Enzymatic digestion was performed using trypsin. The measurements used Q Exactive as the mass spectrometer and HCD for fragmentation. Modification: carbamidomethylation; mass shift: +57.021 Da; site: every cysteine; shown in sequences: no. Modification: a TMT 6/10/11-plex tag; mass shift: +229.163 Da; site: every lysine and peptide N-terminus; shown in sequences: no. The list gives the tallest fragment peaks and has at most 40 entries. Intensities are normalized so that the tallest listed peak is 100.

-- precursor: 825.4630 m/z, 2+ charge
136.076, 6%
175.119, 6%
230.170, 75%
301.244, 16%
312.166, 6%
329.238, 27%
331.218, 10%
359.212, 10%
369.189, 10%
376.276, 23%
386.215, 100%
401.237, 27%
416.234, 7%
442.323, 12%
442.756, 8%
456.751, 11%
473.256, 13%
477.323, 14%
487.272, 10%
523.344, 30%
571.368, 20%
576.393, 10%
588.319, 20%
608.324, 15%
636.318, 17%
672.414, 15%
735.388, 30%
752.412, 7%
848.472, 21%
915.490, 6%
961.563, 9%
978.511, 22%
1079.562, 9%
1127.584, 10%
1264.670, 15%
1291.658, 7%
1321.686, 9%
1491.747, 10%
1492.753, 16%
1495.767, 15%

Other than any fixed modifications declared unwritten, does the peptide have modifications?
None.

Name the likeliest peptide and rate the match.
VIETPENDFK 99%

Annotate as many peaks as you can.
230.170: whole tag
523.344: y2
735.388: y4-NH3
329.238: b1
376.276: y1
978.511: y6
571.368: b3
301.244: a1
672.414: b4
442.323: b2
1127.584: b8
1321.686: y9
1079.562: y7
752.412: y4